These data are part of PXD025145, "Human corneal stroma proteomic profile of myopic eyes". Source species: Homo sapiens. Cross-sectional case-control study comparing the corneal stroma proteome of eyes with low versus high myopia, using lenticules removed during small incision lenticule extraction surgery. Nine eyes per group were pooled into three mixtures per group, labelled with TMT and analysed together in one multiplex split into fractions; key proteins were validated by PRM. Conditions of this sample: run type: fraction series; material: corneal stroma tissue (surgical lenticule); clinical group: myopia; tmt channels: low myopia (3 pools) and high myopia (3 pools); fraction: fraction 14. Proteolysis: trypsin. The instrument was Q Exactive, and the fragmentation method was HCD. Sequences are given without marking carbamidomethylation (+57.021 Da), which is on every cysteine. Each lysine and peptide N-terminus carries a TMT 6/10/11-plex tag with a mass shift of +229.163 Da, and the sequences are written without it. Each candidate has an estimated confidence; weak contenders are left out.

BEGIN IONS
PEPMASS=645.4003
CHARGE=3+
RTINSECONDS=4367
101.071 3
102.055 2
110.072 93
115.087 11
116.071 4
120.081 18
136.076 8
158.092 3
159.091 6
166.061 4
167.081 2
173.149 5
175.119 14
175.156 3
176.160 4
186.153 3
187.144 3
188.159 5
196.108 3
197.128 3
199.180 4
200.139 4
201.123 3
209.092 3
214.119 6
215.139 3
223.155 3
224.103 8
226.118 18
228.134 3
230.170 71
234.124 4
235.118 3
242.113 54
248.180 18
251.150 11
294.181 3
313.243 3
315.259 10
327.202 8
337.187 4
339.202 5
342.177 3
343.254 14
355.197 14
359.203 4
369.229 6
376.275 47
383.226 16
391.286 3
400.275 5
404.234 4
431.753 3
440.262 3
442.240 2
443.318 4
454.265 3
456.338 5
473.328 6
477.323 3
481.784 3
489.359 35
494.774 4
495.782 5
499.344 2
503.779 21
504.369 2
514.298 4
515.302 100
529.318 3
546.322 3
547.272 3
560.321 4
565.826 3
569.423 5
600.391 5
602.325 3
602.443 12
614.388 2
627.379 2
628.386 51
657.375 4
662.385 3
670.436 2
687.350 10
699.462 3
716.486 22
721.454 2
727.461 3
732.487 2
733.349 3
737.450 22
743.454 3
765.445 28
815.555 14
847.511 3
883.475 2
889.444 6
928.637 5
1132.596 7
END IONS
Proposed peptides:
1. IGDLHP(ox)QIVNLLK | 0.60
Annotation: {"376.275": "y1", "489.359": "y2", "602.443": "y3", "716.486": "y4", "815.555": "y5", "928.637": "y6", "343.254": "b1", "400.275": "b2", "515.302": "b3", "628.386": "b4", "765.445": "b5", "383.226": "b5++", "503.779": "b7++", "560.321": "b8++", "699.462": "y4-NH3", "494.774": "b7-H2O++", "315.259": "a1", "600.391": "a4", "737.450": "a5", "200.139": "internal NL-CO", "214.119": "internal VN", "223.155": "internal LH-CO", "228.134": "internal NL", "242.113": "internal P(ox)Q", "251.150": "internal LH", "327.202": "internal IVN", "355.197": "internal P(ox)QI", "454.265": "internal P(ox)QIV", "101.071": "imm Q", "110.072": "imm H", "230.170": "cleaved tag"}